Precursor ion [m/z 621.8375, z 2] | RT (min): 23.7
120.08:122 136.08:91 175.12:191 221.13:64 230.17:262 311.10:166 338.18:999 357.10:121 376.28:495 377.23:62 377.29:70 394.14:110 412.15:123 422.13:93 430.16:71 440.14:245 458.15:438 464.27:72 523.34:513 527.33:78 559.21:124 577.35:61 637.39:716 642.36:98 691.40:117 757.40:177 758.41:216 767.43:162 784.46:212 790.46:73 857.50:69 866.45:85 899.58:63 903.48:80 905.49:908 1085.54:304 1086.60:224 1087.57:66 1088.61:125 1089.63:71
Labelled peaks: 175.12 is y(1) | 338.18 is y(2) | 866.45 is y(8) | 464.27 is b(2) | 577.35 is b(3) | 691.40 is b(5) | 790.46 is b(6) | 905.49 is b(7) | 120.08 is F immonium | 136.08 is Y immonium | 230.17 is intact tag
Top hit: [+229.1629]-FSLGGVDYR
ID confidence: almost certain
Close rivals: nothing close
Formula: C54[13C]4H88N13[15N]O16; Bond coverage: 7 of 8; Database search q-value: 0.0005; Taxon: Chlamydomonas reinhardtii; Neutral mass: 1241.660 Da

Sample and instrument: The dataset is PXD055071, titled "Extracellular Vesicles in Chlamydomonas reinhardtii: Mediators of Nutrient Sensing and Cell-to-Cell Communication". Derived from Chlamydomonas reinhardtii. Cells grown in TAP or nitrogen-free TAP under continuous light at 25 °C; extracellular vesicles isolated from culture medium and proteins analysed by LC-MS/MS on an Orbitrap Fusion. Conditions of this sample: material: extracellular vesicles from culture medium. Protease for the digest: trypsin. Setup: Orbitrap Fusion, HCD.